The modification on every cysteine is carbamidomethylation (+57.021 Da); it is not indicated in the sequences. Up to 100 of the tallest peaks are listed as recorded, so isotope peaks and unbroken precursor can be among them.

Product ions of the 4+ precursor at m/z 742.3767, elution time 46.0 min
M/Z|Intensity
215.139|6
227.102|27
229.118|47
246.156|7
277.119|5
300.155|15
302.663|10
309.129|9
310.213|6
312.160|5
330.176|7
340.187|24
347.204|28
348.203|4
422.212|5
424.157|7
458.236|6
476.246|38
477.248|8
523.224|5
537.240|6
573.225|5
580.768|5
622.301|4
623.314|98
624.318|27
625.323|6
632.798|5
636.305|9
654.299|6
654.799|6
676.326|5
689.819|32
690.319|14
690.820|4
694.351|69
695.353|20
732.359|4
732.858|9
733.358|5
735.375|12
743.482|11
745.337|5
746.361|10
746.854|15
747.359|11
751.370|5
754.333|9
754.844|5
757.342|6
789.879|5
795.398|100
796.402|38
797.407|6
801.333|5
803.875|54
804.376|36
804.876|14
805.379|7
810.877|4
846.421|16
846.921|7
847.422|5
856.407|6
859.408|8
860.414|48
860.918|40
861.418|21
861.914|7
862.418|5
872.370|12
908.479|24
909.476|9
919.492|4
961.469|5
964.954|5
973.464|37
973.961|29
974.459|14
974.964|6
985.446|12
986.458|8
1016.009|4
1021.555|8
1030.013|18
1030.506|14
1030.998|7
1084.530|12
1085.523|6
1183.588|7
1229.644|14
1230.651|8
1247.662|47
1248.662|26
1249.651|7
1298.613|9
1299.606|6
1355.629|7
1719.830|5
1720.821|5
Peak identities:
mz,ion
246.16,y2 +AR
347.20,y3 +T
476.25,y4 +E
623.31,y5 +F
312.16,y5²⁺
694.35,y6 +A
795.40,y7 +T
908.48,y8 +L
1021.56,y9 +L
1247.66,y11 +PE
229.12,b2 +VE
300.16,b3 +A
801.33,b7
872.37,b8 +A
985.45,b9 +I
1084.53,b10 +V
1183.59,b11 +V
1298.61,b12 +D
1355.63,b13 +G
746.85,b14²⁺ +H
803.88,b15²⁺ +N
1719.83,b16 +I
860.41,b16²⁺
973.46,b18²⁺ +PE
1030.01,b19²⁺ +L
330.18,y3-NH3
458.24,y4-H2O
1229.64,y11-H2O
964.95,b18-NH3²⁺
215.14,internal LT
227.10,internal PE
277.12,internal FE
309.13,internal GHN
340.19,internal IPE
422.21,internal GHNI
424.16,internal DGHN
477.25,y4 M+1
624.32,y5 M+1
625.32,y5 M+2
695.35,y6 M+1
747.36,b14²⁺ M+1
796.40,y7 M+1
797.41,y7 M+2
804.38,b15²⁺ M+1
804.88,b15²⁺ M+2
805.38,b15²⁺ M+3
860.92,b16²⁺ M+1
861.42,b16²⁺ M+2
861.91,b16²⁺ M+3
909.48,y8 M+1
973.96,b18²⁺ M+1
974.46,b18²⁺ M+2
974.96,b18²⁺ M+3
986.46,b9 M+1
1030.51,b19²⁺ M+1
1230.65,y11-H2O M+1
1248.66,y11 M+1
1299.61,b12 M+1
1720.82,b16 M+1
Leading candidate: VEAFGCHAIVVDGHNIPELLTAFETAR [99%]
Modifications: only the fixed ones
Calculated monoisotopic mass: 2965.4756 Da
Matched intensity: 80%
Backbone bonds with an ion: 20 of 26
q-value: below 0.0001

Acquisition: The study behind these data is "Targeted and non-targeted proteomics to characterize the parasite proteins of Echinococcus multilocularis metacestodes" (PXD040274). The sample is from Echinococcus multilocularis. Conditions of this sample: material: metacestode vesicle tissue; method: nanoLC C18, Q Exactive, data-dependent label-free. The peptides come from proteins digested with trypsin. The spectra were recorded with HCD fragmentation.